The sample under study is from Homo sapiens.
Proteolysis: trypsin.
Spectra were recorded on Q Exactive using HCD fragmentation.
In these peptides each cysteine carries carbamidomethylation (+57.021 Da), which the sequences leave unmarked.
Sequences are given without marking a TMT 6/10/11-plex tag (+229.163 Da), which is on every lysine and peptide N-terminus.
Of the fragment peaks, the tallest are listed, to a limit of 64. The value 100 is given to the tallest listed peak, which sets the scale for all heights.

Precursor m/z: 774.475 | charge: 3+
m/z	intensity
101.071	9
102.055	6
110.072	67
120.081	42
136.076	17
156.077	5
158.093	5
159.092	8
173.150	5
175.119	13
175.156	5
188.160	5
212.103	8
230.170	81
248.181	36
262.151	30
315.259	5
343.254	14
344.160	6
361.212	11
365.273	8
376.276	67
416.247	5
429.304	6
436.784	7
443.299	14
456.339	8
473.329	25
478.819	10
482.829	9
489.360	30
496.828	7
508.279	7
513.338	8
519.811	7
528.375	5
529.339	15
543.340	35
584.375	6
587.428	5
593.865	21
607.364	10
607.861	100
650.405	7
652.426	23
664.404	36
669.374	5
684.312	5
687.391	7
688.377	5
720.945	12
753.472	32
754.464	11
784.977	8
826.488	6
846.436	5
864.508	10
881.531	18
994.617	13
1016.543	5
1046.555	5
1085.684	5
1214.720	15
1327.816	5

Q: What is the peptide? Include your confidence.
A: KGIQAEEILQTYLK
Probability correct: 99%

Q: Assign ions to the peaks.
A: 101.071 = imm. Q; 102.055 = imm. E; 136.076 = imm. Y; 230.170 = cleaved tag; 376.276 = y1+; 443.299 = b4++; 478.819 = b5++; 489.360 = y2+; 543.340 = b6++; 587.428 = b1+; 607.861 = b7++; 652.426 = y3+; 664.404 = b8++; 720.945 = b9++; 753.472 = y4+; 784.977 = b10++; 826.488 = b11-H2O++; 864.508 = y5-NH3+; 881.531 = y5+; 994.617 = y6+; 1085.684 = b6+; 1214.720 = b7+

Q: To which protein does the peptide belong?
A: Guanylate-binding protein 1 (GBP1, P32455), residues 453 to 466 (shared; other genes: 1).

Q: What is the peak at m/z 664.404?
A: Peak at m/z 664.404, assigned b8++: the first 8 residues (KGIQAEEI), charge 2+.